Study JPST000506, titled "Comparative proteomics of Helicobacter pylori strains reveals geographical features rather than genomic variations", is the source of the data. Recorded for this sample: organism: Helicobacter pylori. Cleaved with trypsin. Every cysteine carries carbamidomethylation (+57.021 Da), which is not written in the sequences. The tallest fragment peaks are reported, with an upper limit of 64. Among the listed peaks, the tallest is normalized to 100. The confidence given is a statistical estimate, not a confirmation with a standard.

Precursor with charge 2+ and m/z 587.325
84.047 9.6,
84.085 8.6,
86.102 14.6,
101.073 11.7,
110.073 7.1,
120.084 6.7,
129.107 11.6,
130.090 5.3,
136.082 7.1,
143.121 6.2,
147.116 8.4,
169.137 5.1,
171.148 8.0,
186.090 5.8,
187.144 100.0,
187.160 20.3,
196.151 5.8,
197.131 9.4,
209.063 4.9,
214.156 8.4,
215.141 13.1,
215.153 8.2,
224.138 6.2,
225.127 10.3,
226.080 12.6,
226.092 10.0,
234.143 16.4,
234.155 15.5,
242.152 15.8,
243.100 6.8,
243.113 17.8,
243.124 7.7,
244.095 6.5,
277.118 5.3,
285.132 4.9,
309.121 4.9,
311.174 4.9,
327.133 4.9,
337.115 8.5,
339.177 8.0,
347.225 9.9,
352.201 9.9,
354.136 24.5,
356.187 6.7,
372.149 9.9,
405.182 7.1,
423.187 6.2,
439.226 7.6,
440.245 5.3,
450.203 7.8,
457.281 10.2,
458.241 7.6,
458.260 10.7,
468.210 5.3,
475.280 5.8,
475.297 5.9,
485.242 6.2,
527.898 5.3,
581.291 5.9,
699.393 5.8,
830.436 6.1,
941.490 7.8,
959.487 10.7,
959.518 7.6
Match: TLENQIQISK
Reliability: secure
Modifications: none; Formula: C50H88N14O18; Explained intensity: 33%; Residues the ladder does not order: T1-L2, E3-I6
Peak annotations:
147.116 y1
187.144 a2
197.131 b2-H2O
215.141 b2
234.143 y2
347.225 y3
372.149 int(ENQ)
457.281 y4-H2O
458.260 y4-NH3
475.280 y4
699.393 y6-NH3
941.490 y8-H2O
959.518 y8